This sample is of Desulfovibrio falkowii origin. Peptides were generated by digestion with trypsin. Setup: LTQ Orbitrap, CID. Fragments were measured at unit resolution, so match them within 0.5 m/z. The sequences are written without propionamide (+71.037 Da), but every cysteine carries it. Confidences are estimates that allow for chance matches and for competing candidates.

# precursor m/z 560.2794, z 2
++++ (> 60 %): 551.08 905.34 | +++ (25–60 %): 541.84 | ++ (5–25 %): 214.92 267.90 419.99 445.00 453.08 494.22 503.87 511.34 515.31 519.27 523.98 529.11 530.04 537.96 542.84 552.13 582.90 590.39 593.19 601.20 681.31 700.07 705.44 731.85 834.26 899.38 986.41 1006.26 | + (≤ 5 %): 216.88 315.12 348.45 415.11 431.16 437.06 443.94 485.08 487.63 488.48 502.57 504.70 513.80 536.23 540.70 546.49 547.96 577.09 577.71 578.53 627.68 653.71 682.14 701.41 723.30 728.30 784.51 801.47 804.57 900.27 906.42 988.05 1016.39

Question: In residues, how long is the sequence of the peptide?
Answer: Its length is 11 residues.

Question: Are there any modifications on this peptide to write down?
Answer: No reportable modification.

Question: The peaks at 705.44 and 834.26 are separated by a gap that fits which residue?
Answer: Observed 128.82, residue mass 129.04, matched to glutamate (E).

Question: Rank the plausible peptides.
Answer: LTAEDAVSGEK
Certainty: 0.99

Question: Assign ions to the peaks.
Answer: 214.92: b2, 267.90: b3-18, 315.12: y3-18, 415.11: b4, 419.99: y4, 519.27: y5, 530.04: b5, 551.08: precursor-18^2, 601.20: b6, 705.44: y7, 834.26: y8, 905.34: y9, 906.42: y9 iso1, 1006.26: y10

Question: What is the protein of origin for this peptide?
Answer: FAD-dependent oxidoreductase (Defa_00580, A0ABQ0E4D7), residues 325 to 335.

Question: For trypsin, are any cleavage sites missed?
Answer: The peptide contains none.